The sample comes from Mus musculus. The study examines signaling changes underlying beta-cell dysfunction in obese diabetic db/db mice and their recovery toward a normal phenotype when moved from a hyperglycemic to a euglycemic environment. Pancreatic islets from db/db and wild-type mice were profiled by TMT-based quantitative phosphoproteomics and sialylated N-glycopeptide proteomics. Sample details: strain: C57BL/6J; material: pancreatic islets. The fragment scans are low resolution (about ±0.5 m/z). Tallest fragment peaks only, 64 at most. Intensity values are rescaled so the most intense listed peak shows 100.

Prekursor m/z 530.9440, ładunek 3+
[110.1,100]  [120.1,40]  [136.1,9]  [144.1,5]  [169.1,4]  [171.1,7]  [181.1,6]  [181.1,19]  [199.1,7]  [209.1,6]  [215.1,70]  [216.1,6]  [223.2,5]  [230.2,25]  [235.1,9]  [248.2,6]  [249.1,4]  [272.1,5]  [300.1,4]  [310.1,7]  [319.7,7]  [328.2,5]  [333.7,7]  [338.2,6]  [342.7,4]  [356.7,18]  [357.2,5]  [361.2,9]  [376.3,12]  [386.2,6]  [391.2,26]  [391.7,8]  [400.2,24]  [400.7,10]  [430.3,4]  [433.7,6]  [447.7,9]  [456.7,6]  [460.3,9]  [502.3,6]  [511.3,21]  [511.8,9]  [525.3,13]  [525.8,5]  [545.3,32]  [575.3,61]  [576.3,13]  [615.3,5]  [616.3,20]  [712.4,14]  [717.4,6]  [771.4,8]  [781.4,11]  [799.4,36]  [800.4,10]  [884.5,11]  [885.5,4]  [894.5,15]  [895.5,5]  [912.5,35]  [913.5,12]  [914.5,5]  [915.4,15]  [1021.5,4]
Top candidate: (+229.16)-EWS(+79.97)SLTAMK(+229.16), 85%
Chemical formula: C62[13C]8H114N13[15N]2O22PS | Calculated mass: 1589.7930 Da | Matched intensity: 31% | Observed mass: 1589.810 Da
What each peak is:
376.3: y1
545.3: b2
712.4: b3
356.7: b3^2
799.4: b4
400.2: b4^2
912.5: b5
456.7: b5^2
781.4: b4-H2O
391.2: b4-H2O^2
894.5: b5-H2O
447.7: b5-H2O^2
525.3: precursor-H2O^3
800.4: b4 13C
895.5: b5-H2O 13C
913.5: b5 13C